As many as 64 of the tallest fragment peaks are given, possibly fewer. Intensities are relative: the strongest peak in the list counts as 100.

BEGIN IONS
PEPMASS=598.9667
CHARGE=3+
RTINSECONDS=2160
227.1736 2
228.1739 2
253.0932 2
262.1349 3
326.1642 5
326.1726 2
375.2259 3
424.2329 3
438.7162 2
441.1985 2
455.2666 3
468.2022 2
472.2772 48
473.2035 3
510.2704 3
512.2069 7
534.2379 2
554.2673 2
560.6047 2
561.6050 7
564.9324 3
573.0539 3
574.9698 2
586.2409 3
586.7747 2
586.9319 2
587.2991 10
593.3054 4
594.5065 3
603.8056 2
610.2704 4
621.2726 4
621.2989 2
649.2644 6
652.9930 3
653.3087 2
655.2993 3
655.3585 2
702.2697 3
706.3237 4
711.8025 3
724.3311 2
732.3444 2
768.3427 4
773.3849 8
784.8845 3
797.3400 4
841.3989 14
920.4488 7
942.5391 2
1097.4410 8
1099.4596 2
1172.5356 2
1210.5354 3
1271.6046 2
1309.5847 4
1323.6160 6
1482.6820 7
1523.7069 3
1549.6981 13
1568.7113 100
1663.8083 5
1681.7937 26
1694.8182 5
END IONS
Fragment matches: 262.13 [y2 +DK], 375.23 [y3 +L], 472.28 [y4 +P], 587.30 [y5 +D], 773.38 [y6 +W], 920.45 [y7 +F], 1172.54 [y9 +DH], 586.77 [y9(2+)], 1309.58 [y10 +H], 655.30 [y10(2+)], 1568.71 [y13 +SAT], 1681.79 [y14 +I], 841.40 [y14(2+)], 227.17 [b2 +II], 1323.62 [b11], 732.34 [y12-H2O(2+)], 1663.81 [y14-H2O], 653.31 [b11-H2O(2+)], 253.09 [internal HD], 326.17 [internal DPL], 441.20 [internal DPLD], 586.24 [internal DHFW]
Rank 1: IISATHDHFWDPLDK - 0.99
Modifications: none
Precursor mass error: +2.6 ppm
Share of listed intensity explained: 63%
Bond coverage: 10 of 14
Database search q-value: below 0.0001
Source protein: Ferritin-like superfamily protein (CCNA_03593, A0A0H3CDI1)
Residues: 39-53
Measured neutral mass: 1793.878 Da

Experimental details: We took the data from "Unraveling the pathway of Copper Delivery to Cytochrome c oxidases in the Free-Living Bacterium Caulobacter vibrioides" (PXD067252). Organism: Caulobacter vibrioides NA1000. Recorded for this sample: strain: NA1000; material: whole cells. Proteins were digested with trypsin. The peptides were measured on timsTOF Pro.